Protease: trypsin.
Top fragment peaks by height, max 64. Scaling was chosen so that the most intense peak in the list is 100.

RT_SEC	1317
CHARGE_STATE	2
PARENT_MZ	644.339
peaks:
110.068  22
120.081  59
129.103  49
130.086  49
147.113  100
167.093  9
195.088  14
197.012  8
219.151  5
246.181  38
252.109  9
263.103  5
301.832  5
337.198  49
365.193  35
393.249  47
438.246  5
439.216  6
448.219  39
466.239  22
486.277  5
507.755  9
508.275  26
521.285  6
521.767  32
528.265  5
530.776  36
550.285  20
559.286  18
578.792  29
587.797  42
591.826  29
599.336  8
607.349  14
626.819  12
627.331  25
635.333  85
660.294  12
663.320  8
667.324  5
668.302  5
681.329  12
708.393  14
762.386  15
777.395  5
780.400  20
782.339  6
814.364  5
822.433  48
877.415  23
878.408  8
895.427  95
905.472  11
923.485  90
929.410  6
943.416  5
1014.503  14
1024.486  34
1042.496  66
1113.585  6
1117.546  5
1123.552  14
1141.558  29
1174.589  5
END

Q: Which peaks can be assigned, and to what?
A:
- 147.113: y1 +K
- 246.181: y2 +V
- 393.249: y3 +F
- 508.275: y4 +D
- 607.349: y5 +V
- 708.393: y6 +T
- 822.433: y7 +N
- 923.485: y8 +T
- 530.776: y9(2+) +H
- 559.286: y10(2+) +G
- 1174.589: y11 +G
- 587.797: y11(2+)
- 365.193: b4
- 466.239: b5 +T
- 681.329: b7 +NT
- 780.400: b8 +V
- 895.427: b9 +D
- 448.219: b9(2+)
- 1042.496: b10 +F
- 1141.558: b11 +V
- 129.103: y1-H2O
- 130.086: y1-NH3
- 905.472: y8-H2O
- 521.767: y9-H2O(2+)
- 550.285: y10-H2O(2+)
- 578.792: y11-H2O(2+)
- 663.320: b7-H2O
- 762.386: b8-H2O
- 877.415: b9-H2O
- 878.408: b9-NH3
- 439.216: b9-H2O(2+)
- 1024.486: b10-H2O
- 1123.552: b11-H2O
- 337.198: a4
- 438.246: a5
- 1014.503: a10
- 635.333: precursor-H2O(2+)
- 167.093: int. GH-CO
- 195.088: int. GH
- 252.109: int. GGH
- 263.103: int. DF
- 120.081: Imm-F

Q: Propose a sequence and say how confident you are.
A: LGGHTNTVDFVK
Estimated confidence: secure, 99%

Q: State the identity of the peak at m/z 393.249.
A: The signal at m/z 393.249 is annotated y3: the last 3 residues (FVK), charge 1+.

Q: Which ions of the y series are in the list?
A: y1, y2, y3, y4, y5, y6, y7, y8, y9, y10 and y11.

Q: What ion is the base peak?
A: The ion y1 accounts for m/z 147.113: the last residue (K), charge 1+.

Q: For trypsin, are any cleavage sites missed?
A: Missed cleavages: none.